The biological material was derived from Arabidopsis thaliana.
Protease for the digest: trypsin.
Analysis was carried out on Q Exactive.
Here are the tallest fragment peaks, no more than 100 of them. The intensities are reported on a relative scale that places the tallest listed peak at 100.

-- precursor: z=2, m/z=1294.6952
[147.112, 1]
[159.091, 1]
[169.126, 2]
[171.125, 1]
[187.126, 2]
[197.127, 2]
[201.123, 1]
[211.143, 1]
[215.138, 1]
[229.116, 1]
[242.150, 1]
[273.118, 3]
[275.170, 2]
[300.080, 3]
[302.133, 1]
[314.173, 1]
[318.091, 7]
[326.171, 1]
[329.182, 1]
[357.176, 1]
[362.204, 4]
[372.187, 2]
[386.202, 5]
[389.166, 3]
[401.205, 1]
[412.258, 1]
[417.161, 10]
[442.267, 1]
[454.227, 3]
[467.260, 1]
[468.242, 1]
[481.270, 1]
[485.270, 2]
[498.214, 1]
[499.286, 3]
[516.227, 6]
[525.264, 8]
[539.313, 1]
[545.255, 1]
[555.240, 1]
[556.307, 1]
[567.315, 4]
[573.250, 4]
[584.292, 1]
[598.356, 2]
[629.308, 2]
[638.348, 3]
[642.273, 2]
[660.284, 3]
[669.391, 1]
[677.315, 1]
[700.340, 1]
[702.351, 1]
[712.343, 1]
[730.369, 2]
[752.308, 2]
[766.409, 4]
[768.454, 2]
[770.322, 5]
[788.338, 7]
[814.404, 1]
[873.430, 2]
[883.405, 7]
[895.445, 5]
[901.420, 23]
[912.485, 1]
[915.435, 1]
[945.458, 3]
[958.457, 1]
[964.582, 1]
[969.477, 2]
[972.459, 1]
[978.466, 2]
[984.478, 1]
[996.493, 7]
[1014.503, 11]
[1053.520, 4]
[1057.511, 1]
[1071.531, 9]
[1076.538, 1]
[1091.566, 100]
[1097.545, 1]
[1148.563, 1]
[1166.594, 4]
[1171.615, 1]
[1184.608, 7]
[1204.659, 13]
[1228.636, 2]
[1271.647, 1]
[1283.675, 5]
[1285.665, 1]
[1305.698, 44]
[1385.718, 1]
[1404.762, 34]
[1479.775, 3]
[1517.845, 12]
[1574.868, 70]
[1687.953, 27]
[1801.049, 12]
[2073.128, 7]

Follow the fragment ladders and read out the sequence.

For the precursor at m/z 1294.6952 in charge state 2+, the neutral mass is 2587.376 Da.

y ions: C-terminus first, starting mass water plus a proton (19.018):
y1 147.112: +128.094 = K
y 275.170: +128.058 = a mass that would fit Q, or A + G
y 362.204: +87.034 = S
y 525.264: +163.060 = Y
y 638.348: +113.084 = L/I
y 766.409: +128.061 = Q
y 895.445: +129.036 = E
y 1091.566: +196.121 = a mass that would fit P + V
y 1204.659: +113.093 = L/I
y 1305.698: +101.039 = T
y 1404.762: +99.064 = V
y 1517.845: +113.083 = L/I
y 1574.868: +57.023 = G
y 1687.953: +113.085 = L/I
y 1801.049: +113.096 = L/I
The whole peptide (MH+) lies 787.33 above the last y ion, matching a gap of unknown composition

b series, read from the N-terminus, beginning at a proton (1.007):
b 318.091: +317.084 = a gap of unknown composition
b 417.161: +99.070 = V
b 516.227: +99.066 = V
b 573.250: +57.023 = G
b 660.284: +87.034 = S
b 788.338: +128.054 = Q
b 901.420: +113.082 = L/I
b 1014.503: +113.083 = L/I
b 1071.531: +57.028 = G
b 1184.608: +113.077 = L/I
b 1283.675: +99.067 = V

So far the sequence reads [317.084]VVGSQLLGLVTL[196.121]EQLYS[128.058]K, with masses in place of the unread parts. Leu and Ile weigh the same, so both are written L.

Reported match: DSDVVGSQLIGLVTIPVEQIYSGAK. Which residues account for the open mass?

317.084 = DSD (calculated 317.086)
196.121 = PV (calculated 196.121)
128.058 = GA (calculated 128.059)
Peptide mass: 2587.374 Da (calculated).

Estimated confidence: almost certain, 99%
Identified fragments: 147.112 is y1, 275.170 is y3, 362.204 is y4, 525.264 is y5, 638.348 is y6, 766.409 is y7, 895.445 is y8, 1091.566 is y10, 1204.659 is y11, 1305.698 is y12, 1404.762 is y13, 1517.845 is y14, 1574.868 is y15, 1687.953 is y16, 1801.049 is y17, 2073.128 is y20, 318.091 is b3, 417.161 is b4, 516.227 is b5, 573.250 is b6, 660.284 is b7, 788.338 is b8, 901.420 is b9, 1014.503 is b10, 1071.531 is b11, 1184.608 is b12, 1283.675 is b13, 201.123 is y2-NH3, 300.080 is b3-H2O, 498.214 is b5-H2O, 555.240 is b6-H2O, 642.273 is b7-H2O, 770.322 is b8-H2O, 883.405 is b9-H2O, 996.493 is b10-H2O, 1053.520 is b11-H2O, 1166.594 is b12-H2O, 389.166 is a4, 545.255 is a6, 873.430 is a9, 197.127 is PV internal, 211.143 is IP internal, 215.138 is TI internal, 229.116 is VE internal, 242.150 is QL internal, 273.118 is GSQ internal, 302.133 is SDV internal, 326.171 is PVE internal, 329.182 is SQL internal, 357.176 is VEQ internal, 372.187 is VGSQ internal, 386.202 is GSQL internal, 442.267 is SQLI internal, 454.227 is PVEQ internal, 730.369 is PVEQIY internal